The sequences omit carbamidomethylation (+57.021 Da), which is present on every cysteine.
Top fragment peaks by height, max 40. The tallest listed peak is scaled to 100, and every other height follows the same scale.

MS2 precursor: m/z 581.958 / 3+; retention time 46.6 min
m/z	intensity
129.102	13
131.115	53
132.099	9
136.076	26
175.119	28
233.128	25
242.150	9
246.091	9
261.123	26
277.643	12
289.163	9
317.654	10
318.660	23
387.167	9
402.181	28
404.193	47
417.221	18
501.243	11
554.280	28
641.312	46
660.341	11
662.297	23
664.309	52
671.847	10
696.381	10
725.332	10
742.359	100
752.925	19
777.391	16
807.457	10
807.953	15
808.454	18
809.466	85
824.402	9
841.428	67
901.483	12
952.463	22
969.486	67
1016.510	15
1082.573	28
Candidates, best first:
1. (+28.03)-QMNPYIQVTSHQNR - highly likely
Modified residues: dimethylation on the N-terminus | Formula: C74H118N24O23S | Monoisotopic mass: 1742.8522 Da | Share of listed intensity explained: 59% | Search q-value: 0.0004 | Protein match: Ubiquitin-like modifier-activating enzyme 1 (Uba1, Q02053) | Residues: 538-551 | Species: Mus musculus | Measured neutral mass: 1742.852 Da
Peak annotations:
129.102	13	a1
131.115	53	none
132.099	9	none
136.076	26	Y immonium
175.119	28	y1
233.128	25	PY-CO internal
242.150	9	IQ internal
246.091	9	MN internal
261.123	26	PY internal
277.643	12	y4^2
289.163	9	y2
317.654	10	none
318.660	23	none
387.167	9	none
402.181	28	b3
404.193	47	none
417.221	18	y3
501.243	11	none
554.280	28	y4
641.312	46	y5
660.341	11	none
662.297	23	b5
664.309	52	none
671.847	10	y11^2
696.381	10	none
725.332	10	y6-NH3
742.359	100	y6
752.925	19	none
777.391	16	none
807.457	10	none
807.953	15	none
808.454	18	none
809.466	85	none
824.402	9	y7-NH3
841.428	67	y7
901.483	12	none
952.463	22	y8-NH3
969.486	67	y8
1016.510	15	none
1082.573	28	y9

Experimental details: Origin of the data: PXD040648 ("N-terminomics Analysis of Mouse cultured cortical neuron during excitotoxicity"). Taxon: Mus musculus. The sample: strain: C57BL/6; material: primary cortical neurons (embryonic, 7 days in vitro); medium: neurobasal medium with B27; extract: N-terminal peptide enrichment (TAILS); fraction: fraction 2. The digesting enzyme was trypsin. Spectra from LTQ Orbitrap, fragmentation method HCD.